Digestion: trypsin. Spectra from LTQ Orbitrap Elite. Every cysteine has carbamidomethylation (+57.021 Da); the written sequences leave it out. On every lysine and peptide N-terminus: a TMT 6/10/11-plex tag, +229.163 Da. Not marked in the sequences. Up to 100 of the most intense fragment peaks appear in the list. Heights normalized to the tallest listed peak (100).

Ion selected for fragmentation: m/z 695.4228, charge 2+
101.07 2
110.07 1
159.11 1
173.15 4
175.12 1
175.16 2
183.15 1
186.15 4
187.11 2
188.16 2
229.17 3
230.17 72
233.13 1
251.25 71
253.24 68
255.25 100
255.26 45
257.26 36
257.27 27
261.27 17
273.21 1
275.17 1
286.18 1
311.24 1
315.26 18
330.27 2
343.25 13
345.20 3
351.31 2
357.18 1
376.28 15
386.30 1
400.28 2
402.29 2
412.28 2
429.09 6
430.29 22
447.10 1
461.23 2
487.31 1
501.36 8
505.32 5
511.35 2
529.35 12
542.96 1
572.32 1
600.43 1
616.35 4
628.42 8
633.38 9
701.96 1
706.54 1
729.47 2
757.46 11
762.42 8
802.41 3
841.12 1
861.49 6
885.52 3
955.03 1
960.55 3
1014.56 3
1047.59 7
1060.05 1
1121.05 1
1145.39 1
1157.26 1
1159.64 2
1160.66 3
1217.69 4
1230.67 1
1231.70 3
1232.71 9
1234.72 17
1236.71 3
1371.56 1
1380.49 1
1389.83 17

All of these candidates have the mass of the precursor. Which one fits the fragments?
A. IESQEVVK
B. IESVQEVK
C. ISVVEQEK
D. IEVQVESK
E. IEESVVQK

C, which is ISVVEQEK. Matching the b and y ions to the spectrum gives 4 for A, 4 for B, 14 for C, 4 for D and 4 for E.

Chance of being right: 0.99
Peak labels: immonium Q = 101.07, tag ion = 230.17, int. SVV = 286.18, a1 = 315.26, b1 = 343.25, int. VEQ = 357.18, y1 = 376.28, a2 = 402.29, b2-H2O = 412.28, b2 = 430.29, y2-H2O = 487.31, a3 = 501.36, y2 = 505.32, b3-H2O = 511.35, b3 = 529.35, a4 = 600.43, y3-NH3 = 616.35, b4 = 628.42, y3 = 633.38, a5 = 729.47, b5 = 757.46, y4 = 762.42, y5 = 861.49, b6 = 885.52, y6 = 960.55, b7 = 1014.56, y7 = 1047.59, p = 1389.83